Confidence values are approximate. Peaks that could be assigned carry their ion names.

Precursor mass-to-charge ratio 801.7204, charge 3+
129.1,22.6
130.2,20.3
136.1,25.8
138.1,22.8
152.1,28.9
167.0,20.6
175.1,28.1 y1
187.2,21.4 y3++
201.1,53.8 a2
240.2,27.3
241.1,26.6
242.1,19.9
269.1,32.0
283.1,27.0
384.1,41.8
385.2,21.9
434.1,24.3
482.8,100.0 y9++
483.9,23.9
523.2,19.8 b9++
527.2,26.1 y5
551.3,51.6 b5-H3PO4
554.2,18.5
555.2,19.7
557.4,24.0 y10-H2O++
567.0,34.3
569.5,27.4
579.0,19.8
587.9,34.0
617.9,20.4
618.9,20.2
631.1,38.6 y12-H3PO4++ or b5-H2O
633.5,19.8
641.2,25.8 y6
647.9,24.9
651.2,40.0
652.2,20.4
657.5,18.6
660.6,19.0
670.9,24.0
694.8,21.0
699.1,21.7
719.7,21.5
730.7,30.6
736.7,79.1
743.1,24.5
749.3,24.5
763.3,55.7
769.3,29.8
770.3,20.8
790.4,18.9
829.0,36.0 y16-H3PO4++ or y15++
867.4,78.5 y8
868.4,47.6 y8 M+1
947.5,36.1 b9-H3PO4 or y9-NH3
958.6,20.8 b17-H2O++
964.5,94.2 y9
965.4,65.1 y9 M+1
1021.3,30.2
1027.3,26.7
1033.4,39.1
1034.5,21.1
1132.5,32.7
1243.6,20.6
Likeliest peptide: EVPRS(+79.97)PGIEKVS(+79.97)PPENGPVVR (prob. 0.99)
Molecular formula: C98H165N29O37P2
Calculated mass: 2402.1396 Da
Mass error: -0.1 ppm
Matched intensity: 38%
Cleavages seen: 7 of 20
Source protein: Protein PRRC2B (Prrc2b, Q7TPM1)

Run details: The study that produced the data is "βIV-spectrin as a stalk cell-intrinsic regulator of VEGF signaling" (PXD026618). The sample was taken from Mus musculus. Cell lysates in-gel digested with trypsin or in-solution digested with sequential TiO2/Fe-NTA phosphopeptide enrichment (n=3 per group); nanoLC-ESI-MS/MS positive mode on Orbitrap Fusion Lumos; Mascot/Scaffold search, Progenesis label-free quantification. Sample conditions: material: endothelial cells; extract: phosphopeptide enrichment, TiO2. The instrument was Orbitrap Fusion Lumos. Expect fragment mass errors of up to 0.5 m/z.